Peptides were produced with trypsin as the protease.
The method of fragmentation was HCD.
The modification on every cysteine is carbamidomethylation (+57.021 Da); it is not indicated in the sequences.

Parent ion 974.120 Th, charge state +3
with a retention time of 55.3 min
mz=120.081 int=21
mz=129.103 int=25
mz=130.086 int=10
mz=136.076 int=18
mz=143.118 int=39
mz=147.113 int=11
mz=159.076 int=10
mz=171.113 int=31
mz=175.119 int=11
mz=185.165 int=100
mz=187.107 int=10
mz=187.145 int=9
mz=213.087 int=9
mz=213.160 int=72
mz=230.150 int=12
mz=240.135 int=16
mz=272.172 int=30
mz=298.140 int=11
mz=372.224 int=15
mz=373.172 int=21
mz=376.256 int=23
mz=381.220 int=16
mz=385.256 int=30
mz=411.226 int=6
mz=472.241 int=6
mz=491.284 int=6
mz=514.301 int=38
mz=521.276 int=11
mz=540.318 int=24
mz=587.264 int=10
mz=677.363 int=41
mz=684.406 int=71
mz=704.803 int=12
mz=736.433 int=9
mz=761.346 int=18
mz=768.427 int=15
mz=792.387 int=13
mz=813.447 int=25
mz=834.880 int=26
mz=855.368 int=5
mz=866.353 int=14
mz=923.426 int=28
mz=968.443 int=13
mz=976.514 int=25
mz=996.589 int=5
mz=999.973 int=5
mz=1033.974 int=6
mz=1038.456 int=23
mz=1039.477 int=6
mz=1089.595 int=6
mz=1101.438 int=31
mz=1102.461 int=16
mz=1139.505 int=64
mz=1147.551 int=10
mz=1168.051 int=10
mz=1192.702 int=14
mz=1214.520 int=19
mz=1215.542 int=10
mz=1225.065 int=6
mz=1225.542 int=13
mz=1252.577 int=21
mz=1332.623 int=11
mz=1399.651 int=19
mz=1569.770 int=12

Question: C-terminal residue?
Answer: That is lysine (K).

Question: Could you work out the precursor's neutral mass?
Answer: 2919.338 Da, the result of (m/z minus 1.00728) times 3.

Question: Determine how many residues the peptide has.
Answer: 25 amino acid residues.

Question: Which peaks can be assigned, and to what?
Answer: 147.113: y1, 376.256: y3, 491.284: y4, 677.363: y5, 792.387: y6, 923.426: y7, 1038.456: y8, 1139.505: y9, 1252.577: y10, 1399.651: y11, 1569.770: y13, 1225.065: y20++, 159.076: b2, 373.172: b4, 472.241: b5, 587.264: b6, 855.368: b8, 1101.438: b10, 1214.520: b11, 704.803: b13++, 761.346: b14++, 834.880: b15++, 1215.542: b21++, 129.103: y1-H2O, 130.086: y1-NH3, 240.135: b3-H2O, 230.150: a3, 968.443: prec-NH3+++, 120.081: immonium F

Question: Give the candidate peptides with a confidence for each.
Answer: ASVDVDMHMDLHGLFITDMDWDTKK
Posterior probability: 0.99